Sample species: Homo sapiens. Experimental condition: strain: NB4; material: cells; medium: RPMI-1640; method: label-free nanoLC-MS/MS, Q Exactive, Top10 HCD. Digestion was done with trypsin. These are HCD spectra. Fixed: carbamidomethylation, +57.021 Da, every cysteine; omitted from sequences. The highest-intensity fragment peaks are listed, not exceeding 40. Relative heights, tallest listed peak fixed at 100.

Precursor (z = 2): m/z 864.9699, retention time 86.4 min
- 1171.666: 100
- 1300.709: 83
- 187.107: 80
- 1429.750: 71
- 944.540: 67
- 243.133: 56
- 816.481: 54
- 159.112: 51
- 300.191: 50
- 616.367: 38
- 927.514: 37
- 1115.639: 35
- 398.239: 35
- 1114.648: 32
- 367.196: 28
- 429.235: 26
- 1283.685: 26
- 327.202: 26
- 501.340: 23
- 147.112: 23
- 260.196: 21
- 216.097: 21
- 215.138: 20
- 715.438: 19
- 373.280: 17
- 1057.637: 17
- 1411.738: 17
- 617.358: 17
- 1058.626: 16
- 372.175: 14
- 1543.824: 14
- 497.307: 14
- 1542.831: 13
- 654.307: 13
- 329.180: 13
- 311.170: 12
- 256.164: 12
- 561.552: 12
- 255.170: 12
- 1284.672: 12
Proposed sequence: SVIEQ[+0.9840]GGIQTVDQLIK (prob. 0.99)
Mods: deamidation on Q5; Chemical formula: C75H129N19O27; Cleavages seen: 13 of 15; Taxon: Homo sapiens; Neutral mass: 1727.925 Da
Explained peaks: y1+ 147.112 | a2+ 159.112 | b2+ 187.107 | IE-CO internal 215.138 | IE internal 243.133 | y2+ 260.196 | b3+ 300.191 | QTV-H2O internal 311.170 | QTV internal 329.180 | IEQ[+0.9840] internal 372.175 | y3+ 373.280 | b4+ 429.235 | y4+ 501.340 | y5+ 616.367 | b7-H2O+ 654.307 | y6+ 715.438 | y7+ 816.481 | y8-NH3+ 927.514 | y8+ 944.540 | y10+ 1114.648 | y11+ 1171.666 | y12-NH3+ 1283.685 | y12+ 1300.709 | y13-H2O+ 1411.738 | y13+ 1429.750 | y14+ 1542.831 | y14+ isotope 1543.824